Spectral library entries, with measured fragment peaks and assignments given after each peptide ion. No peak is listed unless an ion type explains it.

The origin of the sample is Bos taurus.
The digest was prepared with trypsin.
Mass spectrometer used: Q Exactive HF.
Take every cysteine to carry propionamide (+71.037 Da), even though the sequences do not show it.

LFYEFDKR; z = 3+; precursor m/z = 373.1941
84.045 (48) [immonium E-H2O]
84.081 (39) [immonium K-NH3]
86.097 (999) [immonium L/I]
102.055 (24) [immonium E]
120.081 (610) [immonium F]
136.075 (278) [immonium Y]
175.119 (92) [y1]
233.164 (132) [a2]
265.117 (81) [internal YE-CO]
283.143 (172) [internal FY-CO]
293.113 (70) [internal YE]
303.213 (272) [y2]
311.139 (55) [internal FY]
338.673 (60) [y5-H2O++]
429.211 (96) [y6++]
502.743 (44) [y7++]
565.307 (132) [y4]
694.350 (208) [y5]
857.412 (47) [y6]
How sure: near certain